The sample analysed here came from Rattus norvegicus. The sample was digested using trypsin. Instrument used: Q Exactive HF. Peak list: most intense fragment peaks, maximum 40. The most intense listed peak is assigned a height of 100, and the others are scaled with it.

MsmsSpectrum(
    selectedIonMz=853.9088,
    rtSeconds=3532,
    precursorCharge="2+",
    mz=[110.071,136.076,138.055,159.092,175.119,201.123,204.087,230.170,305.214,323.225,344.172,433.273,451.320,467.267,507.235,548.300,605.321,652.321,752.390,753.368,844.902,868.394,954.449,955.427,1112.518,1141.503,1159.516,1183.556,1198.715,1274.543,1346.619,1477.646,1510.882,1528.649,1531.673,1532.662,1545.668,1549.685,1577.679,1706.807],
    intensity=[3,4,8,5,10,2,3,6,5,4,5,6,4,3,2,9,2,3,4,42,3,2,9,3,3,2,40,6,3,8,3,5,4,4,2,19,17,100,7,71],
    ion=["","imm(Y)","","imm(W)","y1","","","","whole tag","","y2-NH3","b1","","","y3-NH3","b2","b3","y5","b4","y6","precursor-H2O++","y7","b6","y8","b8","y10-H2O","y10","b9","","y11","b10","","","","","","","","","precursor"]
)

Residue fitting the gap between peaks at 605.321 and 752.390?
The residue matching the gap of 147.069 is phenylalanine (F), residue mass 147.068.

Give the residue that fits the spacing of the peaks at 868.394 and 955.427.
The two peaks differ by 87.033; this matches serine (S), residue mass 87.032.

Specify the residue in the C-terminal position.
That is arginine (R).

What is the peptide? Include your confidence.
(tmtpro)-QDGFSDTGAYWR
Confidence: very strong